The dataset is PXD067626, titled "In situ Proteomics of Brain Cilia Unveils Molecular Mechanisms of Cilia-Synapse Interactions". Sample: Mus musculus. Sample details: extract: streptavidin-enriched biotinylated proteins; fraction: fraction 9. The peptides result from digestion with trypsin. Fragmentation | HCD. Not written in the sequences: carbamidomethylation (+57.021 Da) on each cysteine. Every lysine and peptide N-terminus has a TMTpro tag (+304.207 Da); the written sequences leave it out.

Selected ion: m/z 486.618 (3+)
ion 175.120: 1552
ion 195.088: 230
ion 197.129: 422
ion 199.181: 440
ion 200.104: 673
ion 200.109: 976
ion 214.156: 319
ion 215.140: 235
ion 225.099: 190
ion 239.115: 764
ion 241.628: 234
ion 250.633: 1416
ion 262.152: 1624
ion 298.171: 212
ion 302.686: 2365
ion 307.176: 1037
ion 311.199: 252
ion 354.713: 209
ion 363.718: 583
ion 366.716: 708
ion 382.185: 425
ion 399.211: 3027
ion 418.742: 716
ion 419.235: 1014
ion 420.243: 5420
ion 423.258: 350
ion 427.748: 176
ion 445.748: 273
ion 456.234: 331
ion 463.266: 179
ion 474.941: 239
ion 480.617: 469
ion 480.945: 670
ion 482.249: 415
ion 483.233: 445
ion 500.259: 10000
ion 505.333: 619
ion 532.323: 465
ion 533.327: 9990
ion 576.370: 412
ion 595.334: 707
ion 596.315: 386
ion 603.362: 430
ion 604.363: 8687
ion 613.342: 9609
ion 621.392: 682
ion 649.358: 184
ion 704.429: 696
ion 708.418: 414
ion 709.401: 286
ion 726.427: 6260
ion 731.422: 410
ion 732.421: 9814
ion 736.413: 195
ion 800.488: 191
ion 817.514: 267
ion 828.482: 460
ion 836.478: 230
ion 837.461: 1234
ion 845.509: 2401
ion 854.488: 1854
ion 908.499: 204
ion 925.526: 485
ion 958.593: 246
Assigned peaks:
175.12 → y1
262.15 → y2
399.21 → y3
200.11 → y3(2+)
500.26 → y4
250.63 → y4(2+)
613.34 → y5
307.18 → y5(2+)
726.43 → y6
363.72 → y6(2+)
854.49 → y7
427.75 → y7(2+)
925.53 → y8
463.27 → y8(2+)
420.24 → b1
533.33 → b2
604.36 → b3
732.42 → b4
845.51 → b5
958.59 → b6
382.19 → y3-NH3
482.25 → y4-H2O
483.23 → y4-NH3
241.63 → y4-H2O(2+)
595.33 → y5-H2O
596.32 → y5-NH3
298.17 → y5-H2O(2+)
708.42 → y6-H2O
709.40 → y6-NH3
354.71 → y6-H2O(2+)
836.48 → y7-H2O
837.46 → y7-NH3
418.74 → y7-H2O(2+)
419.24 → y7-NH3(2+)
908.50 → y8-NH3
828.48 → b5-NH3
505.33 → a2
576.37 → a3
704.43 → a4
817.51 → a5
480.62 → precursor-H2O(3+)
480.95 → precursor-NH3(3+)
197.13 → LT-H2O internal
200.10 → AQ internal
215.14 → LT internal
225.10 → HS internal
239.12 → TH internal
Candidate peptides:
  DIAQLLTHSR: high, 99%
Elemental formula: C57[13C]7H109N17[15N]2O19 | Explained intensity: 92% | Backbone bonds with an ion: 9 of 9 | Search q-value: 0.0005 | Protein match: Protein SCAI (Scai, Q8C8N2) | Position in protein: 513-522 | Species: Mus musculus | Precursor neutral mass: 1456.832 Da | Order not fixed by the main ion series: none